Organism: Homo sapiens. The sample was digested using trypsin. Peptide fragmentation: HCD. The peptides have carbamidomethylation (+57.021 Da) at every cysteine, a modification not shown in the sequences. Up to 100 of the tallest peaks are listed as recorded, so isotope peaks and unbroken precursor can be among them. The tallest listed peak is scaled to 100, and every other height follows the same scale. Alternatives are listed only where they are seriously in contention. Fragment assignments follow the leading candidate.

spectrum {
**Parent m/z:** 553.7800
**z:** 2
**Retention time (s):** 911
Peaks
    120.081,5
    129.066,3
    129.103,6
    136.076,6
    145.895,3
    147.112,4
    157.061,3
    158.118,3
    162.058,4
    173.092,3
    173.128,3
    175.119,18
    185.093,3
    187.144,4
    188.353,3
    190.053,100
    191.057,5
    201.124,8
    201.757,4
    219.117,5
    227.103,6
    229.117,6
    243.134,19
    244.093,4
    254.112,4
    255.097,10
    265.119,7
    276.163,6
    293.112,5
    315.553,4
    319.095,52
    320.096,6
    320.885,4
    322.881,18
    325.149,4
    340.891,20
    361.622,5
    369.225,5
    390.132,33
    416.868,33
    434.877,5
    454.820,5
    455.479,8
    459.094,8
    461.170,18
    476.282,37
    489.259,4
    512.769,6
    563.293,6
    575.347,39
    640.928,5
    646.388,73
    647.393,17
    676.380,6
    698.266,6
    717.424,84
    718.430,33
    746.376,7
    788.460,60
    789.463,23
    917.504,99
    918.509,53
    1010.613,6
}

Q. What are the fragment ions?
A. a1 at 162.058, VT-CO internal at 173.128, y1 at 175.119, b1 at 190.053, b1 isotope at 191.057, VT internal at 201.124, b2-CH4SO at 255.097, y2 at 276.163, b2 at 319.095, b2 isotope at 320.096, b3 at 390.132, b4 at 461.170, y4 at 476.282, y5 at 575.347, y6 at 646.388, y6 isotope at 647.393, y7 at 717.424, y7 isotope at 718.430, y8 at 788.460, y8 isotope at 789.463, y9 at 917.504, y9 isotope at 918.509

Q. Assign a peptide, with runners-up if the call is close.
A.
  [Acetyl]-M[Oxidation]EAAAVTVTR | very high